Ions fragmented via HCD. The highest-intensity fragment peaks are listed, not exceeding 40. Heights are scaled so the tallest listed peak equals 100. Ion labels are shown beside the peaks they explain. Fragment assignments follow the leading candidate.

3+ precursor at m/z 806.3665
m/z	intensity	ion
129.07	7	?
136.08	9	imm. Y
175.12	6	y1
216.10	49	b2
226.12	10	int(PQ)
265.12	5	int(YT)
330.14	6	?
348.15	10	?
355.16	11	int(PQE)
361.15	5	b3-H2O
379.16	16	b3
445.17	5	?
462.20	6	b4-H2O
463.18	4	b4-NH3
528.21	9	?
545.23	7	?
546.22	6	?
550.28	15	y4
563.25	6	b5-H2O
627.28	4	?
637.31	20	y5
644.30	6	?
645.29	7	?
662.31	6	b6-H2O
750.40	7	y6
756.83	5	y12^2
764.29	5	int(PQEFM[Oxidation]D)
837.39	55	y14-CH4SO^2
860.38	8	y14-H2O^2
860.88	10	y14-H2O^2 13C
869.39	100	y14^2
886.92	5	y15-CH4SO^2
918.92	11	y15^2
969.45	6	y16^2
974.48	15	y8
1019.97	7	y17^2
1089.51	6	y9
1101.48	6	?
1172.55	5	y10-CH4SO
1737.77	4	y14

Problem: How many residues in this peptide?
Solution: The peptide is 20 residues long.

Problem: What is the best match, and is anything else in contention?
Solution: TNYTTVPQEFM[Oxidation]DHSISPFMR
Certainty: secure
Next best: n/a

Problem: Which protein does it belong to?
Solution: Sulfotransferase 1A1 (SULT1A1, P50225), residues 238 to 257.

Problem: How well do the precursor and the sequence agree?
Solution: theoretical_mz=806.3682; error=-2.1 ppm.